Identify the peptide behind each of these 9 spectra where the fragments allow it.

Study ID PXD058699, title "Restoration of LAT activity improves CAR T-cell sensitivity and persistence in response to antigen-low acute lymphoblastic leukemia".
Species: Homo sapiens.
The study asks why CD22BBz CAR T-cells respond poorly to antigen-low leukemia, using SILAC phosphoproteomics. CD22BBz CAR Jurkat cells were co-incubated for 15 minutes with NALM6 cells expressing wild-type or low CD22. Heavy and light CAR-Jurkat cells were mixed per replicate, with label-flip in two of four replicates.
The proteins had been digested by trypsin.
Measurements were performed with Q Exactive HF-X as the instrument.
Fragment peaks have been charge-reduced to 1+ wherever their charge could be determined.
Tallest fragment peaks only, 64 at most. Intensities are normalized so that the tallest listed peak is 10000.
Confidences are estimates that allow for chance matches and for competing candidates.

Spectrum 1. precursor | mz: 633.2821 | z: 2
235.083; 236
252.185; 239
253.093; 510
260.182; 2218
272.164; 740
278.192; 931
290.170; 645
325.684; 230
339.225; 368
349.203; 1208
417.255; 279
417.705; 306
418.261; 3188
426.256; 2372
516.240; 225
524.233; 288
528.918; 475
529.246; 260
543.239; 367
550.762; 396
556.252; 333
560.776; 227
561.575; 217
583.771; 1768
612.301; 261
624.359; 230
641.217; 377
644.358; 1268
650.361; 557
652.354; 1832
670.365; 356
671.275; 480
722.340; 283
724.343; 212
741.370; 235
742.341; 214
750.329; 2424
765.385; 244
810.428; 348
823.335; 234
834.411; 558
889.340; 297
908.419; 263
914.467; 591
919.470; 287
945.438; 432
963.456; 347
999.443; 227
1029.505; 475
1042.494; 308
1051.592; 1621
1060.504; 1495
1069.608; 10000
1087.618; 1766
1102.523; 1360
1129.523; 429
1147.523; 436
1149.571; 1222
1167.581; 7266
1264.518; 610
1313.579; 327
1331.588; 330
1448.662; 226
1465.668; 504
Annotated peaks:
- y2, 252.19
- b2, 260.18
- b3-18, 339.23
- y4-98, 418.26
- b4-98, 426.26
- y4, 516.24
- b4, 524.23
- y6-98, 644.36
- b6-98, 652.35
- y6, 742.34
- b6, 750.33
- y8-98, 908.42
Peptide candidates:
* R(+6)PPS(ph)PEPS(ph)TK(+4): 55%
* R(+6)PPS(ph)PEPST(ph)K(+4): 10%
Measured neutral mass: 1264.550 Da

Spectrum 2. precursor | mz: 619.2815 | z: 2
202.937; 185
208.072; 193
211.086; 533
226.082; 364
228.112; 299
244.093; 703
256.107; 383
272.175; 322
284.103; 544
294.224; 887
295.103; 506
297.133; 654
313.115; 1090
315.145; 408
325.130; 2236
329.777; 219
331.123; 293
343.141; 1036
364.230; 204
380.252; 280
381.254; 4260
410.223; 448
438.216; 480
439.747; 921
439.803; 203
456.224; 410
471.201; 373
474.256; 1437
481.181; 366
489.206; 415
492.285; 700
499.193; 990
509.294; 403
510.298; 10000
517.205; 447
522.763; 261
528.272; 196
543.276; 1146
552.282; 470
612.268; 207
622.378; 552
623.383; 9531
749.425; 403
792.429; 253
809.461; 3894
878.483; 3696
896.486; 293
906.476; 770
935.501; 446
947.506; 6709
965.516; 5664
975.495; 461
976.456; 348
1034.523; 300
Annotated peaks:
- b3-18, 244.09
- y2, 294.22
- b4-98, 331.12
- y3-17, 364.23
- y3, 381.25
- y7-98^2+, 439.75
- y4-18, 492.29
- y4, 510.30
- b5-98, 517.21
- y5, 623.38
- y6-17, 792.43
- y6, 809.46
- y7-98, 878.48
- y8-98, 965.52
- y7, 976.46
Peptide candidates:
* SSSS(ph)WIESLR(+6): 98%
Theoretical neutral mass: 1236.5483 Da
Measured neutral mass: 1236.548 Da

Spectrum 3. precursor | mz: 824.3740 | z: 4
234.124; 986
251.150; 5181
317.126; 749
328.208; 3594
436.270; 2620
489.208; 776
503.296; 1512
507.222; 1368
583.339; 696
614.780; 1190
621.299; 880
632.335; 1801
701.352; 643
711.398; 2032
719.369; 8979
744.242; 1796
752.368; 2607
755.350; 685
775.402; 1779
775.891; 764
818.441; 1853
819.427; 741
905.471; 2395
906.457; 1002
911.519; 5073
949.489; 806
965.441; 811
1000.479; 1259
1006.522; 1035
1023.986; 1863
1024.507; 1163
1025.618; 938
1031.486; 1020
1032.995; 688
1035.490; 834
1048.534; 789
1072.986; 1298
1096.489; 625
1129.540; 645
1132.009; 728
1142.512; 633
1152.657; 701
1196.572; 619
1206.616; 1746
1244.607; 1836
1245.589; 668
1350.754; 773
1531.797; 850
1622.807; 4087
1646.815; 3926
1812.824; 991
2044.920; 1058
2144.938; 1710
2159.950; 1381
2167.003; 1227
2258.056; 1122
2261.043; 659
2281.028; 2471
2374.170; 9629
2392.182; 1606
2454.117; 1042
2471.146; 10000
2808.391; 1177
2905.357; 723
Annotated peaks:
- b2, 251.15
- y4, 503.30
- y5, 632.34
- y6-18, 701.35
- y6, 719.37
- y7, 818.44
- y8, 905.47
- b17^2+, 965.44
- y9, 1006.52
- b19-98^2+, 1031.49
- b18, 2044.92
- b19, 2159.95
Peptide candidates:
* LHPVLQKPS(ph)VFGNDSDDDDETSVSESLQR: 65%
* LHPVLQKPSVFGNDS(ph)DDDDETSVSESLQR: 20%
Measured neutral mass: 3293.467 Da

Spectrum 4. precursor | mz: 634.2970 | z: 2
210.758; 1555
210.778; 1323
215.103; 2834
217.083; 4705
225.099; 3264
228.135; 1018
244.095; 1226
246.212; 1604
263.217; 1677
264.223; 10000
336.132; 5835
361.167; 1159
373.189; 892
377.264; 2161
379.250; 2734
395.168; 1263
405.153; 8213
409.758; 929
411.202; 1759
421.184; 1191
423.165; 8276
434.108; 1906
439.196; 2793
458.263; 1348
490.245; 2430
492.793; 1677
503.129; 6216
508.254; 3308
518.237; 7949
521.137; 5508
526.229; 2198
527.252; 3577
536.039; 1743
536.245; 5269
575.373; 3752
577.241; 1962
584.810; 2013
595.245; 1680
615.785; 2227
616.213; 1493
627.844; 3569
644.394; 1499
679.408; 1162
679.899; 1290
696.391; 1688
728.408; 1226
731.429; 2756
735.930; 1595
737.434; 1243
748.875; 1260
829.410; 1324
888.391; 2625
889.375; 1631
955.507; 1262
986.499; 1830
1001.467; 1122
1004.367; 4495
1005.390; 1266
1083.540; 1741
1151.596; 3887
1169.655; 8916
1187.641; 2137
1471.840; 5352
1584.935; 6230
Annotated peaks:
- b2, 215.10
- y2-18, 246.21
- y2, 264.22
- y3, 379.25
- a4, 411.20
- b4-18, 421.18
- b4, 439.20
- b5, 526.23
- y9^2+, 527.25
- y5, 575.37
- b6-98, 595.25
- y6-98, 644.39
- y7-98, 731.43
- y7, 829.41
Peptide candidates:
* DVSHSS(ph)PVDLK(+4): 98%
Theoretical neutral mass: 1266.5795 Da
Measured neutral mass: 1266.579 Da

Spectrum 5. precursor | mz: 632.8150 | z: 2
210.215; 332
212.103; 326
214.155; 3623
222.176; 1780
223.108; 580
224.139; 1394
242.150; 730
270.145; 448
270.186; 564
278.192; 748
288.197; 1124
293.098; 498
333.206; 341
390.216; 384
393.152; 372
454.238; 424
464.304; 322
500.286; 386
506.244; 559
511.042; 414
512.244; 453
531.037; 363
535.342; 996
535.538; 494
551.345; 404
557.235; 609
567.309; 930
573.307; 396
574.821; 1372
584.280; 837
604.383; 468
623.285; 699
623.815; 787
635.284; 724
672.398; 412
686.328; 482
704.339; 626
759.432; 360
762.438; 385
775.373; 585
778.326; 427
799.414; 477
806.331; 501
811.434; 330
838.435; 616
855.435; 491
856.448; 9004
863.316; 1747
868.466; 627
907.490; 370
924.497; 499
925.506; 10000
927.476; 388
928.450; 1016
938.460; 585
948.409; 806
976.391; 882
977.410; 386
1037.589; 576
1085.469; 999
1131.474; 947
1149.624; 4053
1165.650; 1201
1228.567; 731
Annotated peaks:
- a2, 214.16
- y2, 222.18
- b2-18, 224.14
- b2, 242.15
- y3-18, 333.21
- y4, 464.30
- y9^2+, 512.24
- y5, 535.34
- precursor-18^2+, 623.82
- y6, 672.40
- y7, 759.43
- y9-98, 925.51
Peptide candidates:
* QLPS(ph)SHALEAK(+4): 90%
* QLPSS(ph)HALEAK(+4): 10%
Theoretical neutral mass: 1263.6162 Da
Measured neutral mass: 1263.615 Da

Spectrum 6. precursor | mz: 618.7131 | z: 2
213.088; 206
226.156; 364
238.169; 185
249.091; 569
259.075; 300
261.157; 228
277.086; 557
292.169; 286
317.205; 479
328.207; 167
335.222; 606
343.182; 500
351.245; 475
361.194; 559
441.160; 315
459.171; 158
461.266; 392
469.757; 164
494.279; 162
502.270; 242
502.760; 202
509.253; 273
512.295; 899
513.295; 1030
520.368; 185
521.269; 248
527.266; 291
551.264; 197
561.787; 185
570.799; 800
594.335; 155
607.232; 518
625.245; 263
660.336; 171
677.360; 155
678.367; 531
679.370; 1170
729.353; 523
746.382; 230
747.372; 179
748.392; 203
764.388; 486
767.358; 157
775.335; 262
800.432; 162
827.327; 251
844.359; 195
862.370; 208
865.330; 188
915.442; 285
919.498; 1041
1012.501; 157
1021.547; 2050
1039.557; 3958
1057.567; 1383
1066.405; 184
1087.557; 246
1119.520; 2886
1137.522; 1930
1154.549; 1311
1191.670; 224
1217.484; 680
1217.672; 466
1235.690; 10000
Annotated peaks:
- b2-64, 213.09
- y2, 238.17
- a2, 249.09
- b2-18, 259.08
- b2, 277.09
- y3, 335.22
- y5-98, 461.27
- y7-98, 775.34
- y8-98, 862.37
Peptide candidates:
* M(ox)ESS(ph)FGS(ph)PSK(+4): 45%
* M(ox)ES(ph)SFGS(ph)PSK(+4): 35%
Measured neutral mass: 1235.412 Da

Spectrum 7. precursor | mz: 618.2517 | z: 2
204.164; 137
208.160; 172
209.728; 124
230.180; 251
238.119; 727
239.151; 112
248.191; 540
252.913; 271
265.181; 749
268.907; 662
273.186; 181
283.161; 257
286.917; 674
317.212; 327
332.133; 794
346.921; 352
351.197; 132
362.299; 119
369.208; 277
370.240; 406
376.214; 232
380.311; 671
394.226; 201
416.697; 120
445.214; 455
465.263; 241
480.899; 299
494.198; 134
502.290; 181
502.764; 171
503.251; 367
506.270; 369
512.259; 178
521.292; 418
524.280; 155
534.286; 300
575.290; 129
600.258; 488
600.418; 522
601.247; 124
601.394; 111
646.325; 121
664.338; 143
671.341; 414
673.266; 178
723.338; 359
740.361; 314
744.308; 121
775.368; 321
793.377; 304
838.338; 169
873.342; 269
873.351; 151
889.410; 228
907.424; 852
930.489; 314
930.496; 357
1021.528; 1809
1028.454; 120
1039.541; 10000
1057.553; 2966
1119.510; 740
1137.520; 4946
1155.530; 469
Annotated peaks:
- y2, 208.16
- y3, 265.18
- b2-17, 283.16
- b3-98, 369.21
- y4-18, 376.21
- y4, 394.23
- y5, 465.26
- b9-98^2+, 494.20
- b4-98, 506.27
- y6-98, 534.29
- y7-98, 671.34
- b5-98, 673.27
- b6-98, 744.31
- y8-98, 838.34
- b7-98, 873.34
Peptide candidates:
* HR(+6)S(ph)HS(ph)AEGGK(+4): 90%
Theoretical neutral mass: 1234.4891 Da
Measured neutral mass: 1234.489 Da

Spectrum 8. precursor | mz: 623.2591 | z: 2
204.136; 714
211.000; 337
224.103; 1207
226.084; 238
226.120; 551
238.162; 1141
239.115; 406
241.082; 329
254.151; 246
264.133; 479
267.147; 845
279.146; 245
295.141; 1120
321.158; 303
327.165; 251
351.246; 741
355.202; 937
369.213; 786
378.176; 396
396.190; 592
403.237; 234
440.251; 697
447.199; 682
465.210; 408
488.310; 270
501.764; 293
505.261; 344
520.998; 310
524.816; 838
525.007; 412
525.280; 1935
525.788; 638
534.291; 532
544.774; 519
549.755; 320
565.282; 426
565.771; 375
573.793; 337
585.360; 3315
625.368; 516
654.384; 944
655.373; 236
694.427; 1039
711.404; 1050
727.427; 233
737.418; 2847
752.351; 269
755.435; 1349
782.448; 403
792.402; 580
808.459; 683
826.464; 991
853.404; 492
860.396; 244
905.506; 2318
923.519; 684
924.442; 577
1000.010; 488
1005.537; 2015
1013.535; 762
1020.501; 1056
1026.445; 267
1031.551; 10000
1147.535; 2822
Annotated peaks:
- b3-98, 224.10
- y2, 238.16
- b4-98, 295.14
- y3, 351.25
- b5-98, 396.19
- y4, 488.31
- y5, 585.36
- y6-98, 654.38
- y6, 752.35
- y7-98, 755.44
- y8-98, 826.46
- y7, 853.40
- y9-98, 923.52
- y8, 924.44
Peptide candidates:
* GS(ph)PATS(ph)PHLGR(+6): 99%
Theoretical neutral mass: 1244.5047 Da
Measured neutral mass: 1244.504 Da

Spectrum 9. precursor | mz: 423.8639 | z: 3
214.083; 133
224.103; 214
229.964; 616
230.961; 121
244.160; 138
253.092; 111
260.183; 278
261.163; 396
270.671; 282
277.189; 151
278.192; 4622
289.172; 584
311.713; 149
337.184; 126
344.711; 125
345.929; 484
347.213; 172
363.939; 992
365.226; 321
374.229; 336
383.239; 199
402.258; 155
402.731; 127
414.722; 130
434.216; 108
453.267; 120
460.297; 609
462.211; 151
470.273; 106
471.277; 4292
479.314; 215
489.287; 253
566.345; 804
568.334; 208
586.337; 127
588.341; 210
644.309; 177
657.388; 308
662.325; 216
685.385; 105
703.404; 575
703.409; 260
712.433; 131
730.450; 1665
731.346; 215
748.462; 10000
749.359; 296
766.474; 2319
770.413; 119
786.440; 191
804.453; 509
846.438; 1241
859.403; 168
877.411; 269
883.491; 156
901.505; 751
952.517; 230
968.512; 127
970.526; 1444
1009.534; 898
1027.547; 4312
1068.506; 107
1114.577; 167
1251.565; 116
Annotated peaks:
- y7^2+, 402.73
- y4, 479.31
- y5, 566.35
- y6, 703.40
- y7-18, 786.44
- y7, 804.45
- y8-18, 883.49
- y8, 901.51
- y9-98, 970.53
- y10-98, 1027.55
- y9, 1068.51
- y11-98, 1114.58
Peptide candidates:
* GSGS(ph)PTHSLSQK(+4): 90%
* GS(ph)GSPTHSLSQK(+4): 5%
Theoretical neutral mass: 1268.5700 Da
Measured neutral mass: 1268.570 Da